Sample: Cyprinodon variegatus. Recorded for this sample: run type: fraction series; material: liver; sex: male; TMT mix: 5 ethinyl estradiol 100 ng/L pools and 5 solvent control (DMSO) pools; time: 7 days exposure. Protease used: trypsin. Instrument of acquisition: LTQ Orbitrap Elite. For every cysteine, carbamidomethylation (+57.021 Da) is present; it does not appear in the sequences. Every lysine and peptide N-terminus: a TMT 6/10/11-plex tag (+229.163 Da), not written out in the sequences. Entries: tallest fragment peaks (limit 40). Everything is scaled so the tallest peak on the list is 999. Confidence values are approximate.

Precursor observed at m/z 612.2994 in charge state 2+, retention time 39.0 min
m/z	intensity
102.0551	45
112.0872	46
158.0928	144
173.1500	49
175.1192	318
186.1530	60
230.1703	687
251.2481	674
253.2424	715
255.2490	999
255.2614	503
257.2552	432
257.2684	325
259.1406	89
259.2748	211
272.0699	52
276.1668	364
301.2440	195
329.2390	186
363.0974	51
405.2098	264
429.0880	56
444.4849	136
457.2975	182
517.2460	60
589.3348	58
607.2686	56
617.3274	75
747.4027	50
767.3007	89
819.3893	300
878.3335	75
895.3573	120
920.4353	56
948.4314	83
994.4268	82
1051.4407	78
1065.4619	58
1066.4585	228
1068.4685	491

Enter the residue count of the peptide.
The peptide is 8 residues long.

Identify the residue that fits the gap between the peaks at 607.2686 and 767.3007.
The residue matching the gap of 160.0321 is cysteine (C) with carbamidomethylation, residue mass 160.0306.

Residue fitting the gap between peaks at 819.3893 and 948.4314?
Spacing 129.0421 -> glutamate (E), residue mass 129.0426.

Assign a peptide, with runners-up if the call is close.
VQCSDETR
How sure: 99%

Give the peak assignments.
immonium E 102.0551; immonium R-NH3 112.0872; y1-NH3 158.0928; y1 175.1192; intact tag 230.1703; y2-NH3 259.1406; y2 276.1668; a1 301.2440; b1 329.2390; internal CSD 363.0974; y3 405.2098; b2 457.2975; a3 589.3348; y5 607.2686; b3 617.3274; y6 767.3007; b5 819.3893; y7-NH3 878.3335; y7 895.3573; a6 920.4353; b6 948.4314

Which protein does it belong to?
Phosphomevalonate kinase (A0A3Q2CAQ9), residues 130 to 137.